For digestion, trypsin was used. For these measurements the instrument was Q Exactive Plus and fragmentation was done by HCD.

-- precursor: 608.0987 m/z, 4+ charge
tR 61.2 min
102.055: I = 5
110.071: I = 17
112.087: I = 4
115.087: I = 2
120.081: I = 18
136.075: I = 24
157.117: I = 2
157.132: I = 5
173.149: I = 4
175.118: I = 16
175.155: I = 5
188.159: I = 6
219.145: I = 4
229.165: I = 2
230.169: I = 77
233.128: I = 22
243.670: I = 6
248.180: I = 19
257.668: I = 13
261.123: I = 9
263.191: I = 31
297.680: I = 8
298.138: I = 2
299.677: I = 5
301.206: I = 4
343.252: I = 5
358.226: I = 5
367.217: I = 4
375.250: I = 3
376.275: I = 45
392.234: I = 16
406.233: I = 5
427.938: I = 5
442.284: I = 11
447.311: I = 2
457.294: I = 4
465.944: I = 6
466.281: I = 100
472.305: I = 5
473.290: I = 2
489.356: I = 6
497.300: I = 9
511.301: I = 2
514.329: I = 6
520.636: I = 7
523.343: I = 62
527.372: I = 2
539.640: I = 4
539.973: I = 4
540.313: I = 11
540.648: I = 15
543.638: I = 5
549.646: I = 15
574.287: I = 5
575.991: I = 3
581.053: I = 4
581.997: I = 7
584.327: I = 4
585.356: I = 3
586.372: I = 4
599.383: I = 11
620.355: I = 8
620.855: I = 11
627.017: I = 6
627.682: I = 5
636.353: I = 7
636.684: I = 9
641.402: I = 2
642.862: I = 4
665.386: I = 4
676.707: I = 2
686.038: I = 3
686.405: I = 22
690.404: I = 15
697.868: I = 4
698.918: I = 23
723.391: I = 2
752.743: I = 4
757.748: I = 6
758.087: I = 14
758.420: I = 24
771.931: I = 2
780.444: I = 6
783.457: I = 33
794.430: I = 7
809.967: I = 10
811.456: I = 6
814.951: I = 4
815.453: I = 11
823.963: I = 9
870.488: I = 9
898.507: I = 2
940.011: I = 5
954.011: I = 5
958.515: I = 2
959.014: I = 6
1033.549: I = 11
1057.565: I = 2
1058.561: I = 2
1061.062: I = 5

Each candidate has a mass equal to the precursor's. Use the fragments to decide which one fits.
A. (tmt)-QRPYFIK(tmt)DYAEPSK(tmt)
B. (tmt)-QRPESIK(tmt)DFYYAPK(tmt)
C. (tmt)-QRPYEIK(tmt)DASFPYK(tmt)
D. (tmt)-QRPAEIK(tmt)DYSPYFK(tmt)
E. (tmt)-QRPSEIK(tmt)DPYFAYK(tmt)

It is D, (tmt)-QRPAEIK(tmt)DYSPYFK(tmt). b and y ions that find a matching peak: 5 for A, 8 for B, 12 for C, 25 for D and 5 for E.

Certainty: 0.99
Marked peaks: 102.055 (imm E), 112.087 (imm R-NH3), 120.081 (imm F), 136.075 (imm Y), 230.169 (whole tag), 233.128 (internal PY-CO), 257.668 (b2++), 261.123 (internal PY), 297.680 (b3-NH3++), 298.138 (internal PAE), 358.226 (b1+), 376.275 (y1+), 392.234 (y4++), 406.233 (b5++), 427.938 (b7+++), 466.281 (b8+++), 473.290 (internal K(tmt)D), 497.300 (b2-NH3+), 514.329 (b2+), 520.636 (b9+++), 523.343 (y2+), 540.313 (y9+++), 540.648 (y9+++ M+1), 549.646 (b10+++), 581.997 (b11+++), 586.372 (internal IK(tmt)D), 636.353 (b12+++), 636.684 (b12+++ M+1), 641.402 (b7++), 665.386 (b4-NH3+), 686.405 (y3+), 690.404 (b8-NH3++), 698.918 (b8++), 771.931 (b9-NH3++), 780.444 (b9++), 783.457 (y4+), 794.430 (b5-NH3+), 809.967 (y9++), 811.456 (b5+), 814.951 (b10-H2O++), 815.453 (b10-NH3++), 823.963 (b10++), 870.488 (y5+), 954.011 (b12++), 1033.549 (y6+)